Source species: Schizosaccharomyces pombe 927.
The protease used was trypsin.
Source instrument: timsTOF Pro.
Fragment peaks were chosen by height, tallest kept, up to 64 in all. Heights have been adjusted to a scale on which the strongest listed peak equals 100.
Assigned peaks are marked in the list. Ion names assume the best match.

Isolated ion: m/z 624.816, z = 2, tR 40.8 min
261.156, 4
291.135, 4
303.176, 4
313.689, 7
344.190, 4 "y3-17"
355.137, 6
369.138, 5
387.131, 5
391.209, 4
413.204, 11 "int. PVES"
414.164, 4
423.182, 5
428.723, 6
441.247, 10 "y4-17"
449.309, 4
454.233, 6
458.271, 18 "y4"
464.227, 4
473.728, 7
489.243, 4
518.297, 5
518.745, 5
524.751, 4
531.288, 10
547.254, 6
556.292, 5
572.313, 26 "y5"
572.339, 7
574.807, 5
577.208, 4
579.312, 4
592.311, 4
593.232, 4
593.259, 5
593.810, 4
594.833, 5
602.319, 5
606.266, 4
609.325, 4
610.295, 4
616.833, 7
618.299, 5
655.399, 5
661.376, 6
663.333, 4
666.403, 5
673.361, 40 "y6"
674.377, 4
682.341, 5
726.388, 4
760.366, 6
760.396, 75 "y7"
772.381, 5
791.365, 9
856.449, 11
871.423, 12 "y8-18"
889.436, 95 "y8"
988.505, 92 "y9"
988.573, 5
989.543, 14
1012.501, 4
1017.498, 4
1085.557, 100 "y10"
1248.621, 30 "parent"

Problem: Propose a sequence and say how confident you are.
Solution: YPVESTNPSVR
Probability correct: 0.99

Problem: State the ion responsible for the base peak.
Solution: That peak, m/z 1085.557, is y10: the last 10 residues (PVESTNPSVR), charge 1+.